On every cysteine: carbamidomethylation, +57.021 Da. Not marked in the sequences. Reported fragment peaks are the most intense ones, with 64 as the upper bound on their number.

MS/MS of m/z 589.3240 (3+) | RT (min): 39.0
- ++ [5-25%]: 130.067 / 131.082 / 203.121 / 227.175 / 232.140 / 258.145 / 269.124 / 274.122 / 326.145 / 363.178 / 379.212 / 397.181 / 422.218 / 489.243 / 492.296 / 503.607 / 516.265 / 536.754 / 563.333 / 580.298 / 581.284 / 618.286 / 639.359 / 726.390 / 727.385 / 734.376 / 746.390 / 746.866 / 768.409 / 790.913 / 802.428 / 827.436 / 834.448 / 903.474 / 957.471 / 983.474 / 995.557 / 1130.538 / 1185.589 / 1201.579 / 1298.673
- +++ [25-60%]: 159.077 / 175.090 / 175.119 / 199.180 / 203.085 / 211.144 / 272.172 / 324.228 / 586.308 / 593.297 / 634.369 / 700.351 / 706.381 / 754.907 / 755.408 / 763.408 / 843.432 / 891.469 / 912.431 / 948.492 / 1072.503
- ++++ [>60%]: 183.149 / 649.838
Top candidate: TGVPILIDNPKEAGADR
Match probability: 0.90
Runners-up: none
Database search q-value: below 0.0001; Protein's organism: Frankia alni
Fragment ions:
649.84 y12++
755.41 y14++ isotope
159.08 b2+
175.12 y1+
754.91 y14++
843.43 y8+
706.38 y13++
593.30 y11++
324.23 int. PIL
1072.50 y10+
503.61 y14+++
489.24 y5+
618.29 y6+
1185.59 y11+
258.15 b3+
957.47 y9+
536.75 y10++
639.36 b12++
422.22 y8++
1298.67 y12+
131.08 a2+
Likely also present: MAAPGHAFAPDNPWQR, 3+, precursor 589.28. Ions: b2+ 203.09, b3+ 274.12, y4+ 586.31, y5+ 700.35, y7+ 912.43, y8+ 983.47, y9+ 1130.54, y10+ 1201.58

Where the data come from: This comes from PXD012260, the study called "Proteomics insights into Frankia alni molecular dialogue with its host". Sample source (organism): Frankia alni ACN14a. The sample: strain: ACN14a. The digest was prepared with trypsin. The instrument was Q Exactive.